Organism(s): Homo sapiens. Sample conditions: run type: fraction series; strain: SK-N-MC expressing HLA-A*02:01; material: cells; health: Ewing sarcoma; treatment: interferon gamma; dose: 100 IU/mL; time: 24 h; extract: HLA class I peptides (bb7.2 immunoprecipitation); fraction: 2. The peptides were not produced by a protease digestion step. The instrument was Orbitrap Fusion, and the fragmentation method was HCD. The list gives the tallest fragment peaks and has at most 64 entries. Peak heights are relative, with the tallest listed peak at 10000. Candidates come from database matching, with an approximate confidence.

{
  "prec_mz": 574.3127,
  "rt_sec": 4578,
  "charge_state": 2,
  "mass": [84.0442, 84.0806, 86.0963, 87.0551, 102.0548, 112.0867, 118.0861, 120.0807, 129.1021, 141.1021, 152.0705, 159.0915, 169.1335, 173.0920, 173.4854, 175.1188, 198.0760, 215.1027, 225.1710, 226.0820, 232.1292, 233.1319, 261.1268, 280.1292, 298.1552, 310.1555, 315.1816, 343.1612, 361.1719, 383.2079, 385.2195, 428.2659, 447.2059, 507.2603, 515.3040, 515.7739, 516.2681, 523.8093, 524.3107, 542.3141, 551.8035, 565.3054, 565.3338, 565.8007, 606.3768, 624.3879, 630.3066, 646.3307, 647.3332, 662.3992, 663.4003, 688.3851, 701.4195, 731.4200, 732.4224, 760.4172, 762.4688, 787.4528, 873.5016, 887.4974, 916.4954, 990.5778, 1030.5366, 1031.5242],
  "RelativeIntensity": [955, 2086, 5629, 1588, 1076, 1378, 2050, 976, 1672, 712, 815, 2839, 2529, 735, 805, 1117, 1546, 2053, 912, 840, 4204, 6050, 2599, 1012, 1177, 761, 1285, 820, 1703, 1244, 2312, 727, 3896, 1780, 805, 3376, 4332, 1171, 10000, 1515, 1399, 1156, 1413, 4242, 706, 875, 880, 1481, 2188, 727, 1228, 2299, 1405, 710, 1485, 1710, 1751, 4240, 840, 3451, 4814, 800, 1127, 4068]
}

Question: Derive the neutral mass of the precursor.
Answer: In daltons, 1146.611, from (m/z − 1.00728) × 2.

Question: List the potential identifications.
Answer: M[Oxidation]LWKLVENV (prob. 99%)

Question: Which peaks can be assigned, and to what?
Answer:
mz,ion
233.13,a(2)
86.10,imm L/I
916.50,b(7)
565.80,prec-NH3++
787.45,b(6)
232.13,y(2)
447.21,b(3)
887.50,y(7)
515.77,b(8)++
159.09,imm W
261.13,b(2)
688.39,b(5)
84.08,imm K-NH3
215.10,y(2)-NH3
118.09,y(1)
507.26,b(8)-NH3++
361.17,y(3)
87.06,imm N
542.31,prec-CH4SO++
701.42,y(6)
315.18,internal-WK
383.21,b(3)-CH4SO
565.31,prec-H2O++
1030.54,b(8)
102.05,imm E
84.04,imm E-H2O
624.39,b(5)-CH4SO
343.16,y(3)-H2O
428.27,internal-LWK

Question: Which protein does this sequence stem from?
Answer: Transcription factor AP-2-beta (TFAP2B, Q92481), residues 12 to 20.

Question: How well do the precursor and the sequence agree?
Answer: The calculated value is m/z 574.3126, and the resulting error is +0.1 ppm.

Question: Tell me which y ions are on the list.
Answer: y1, y2, y3, y6 and y7.

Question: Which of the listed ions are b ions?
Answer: b2, b3, b5, b6, b7 and b8.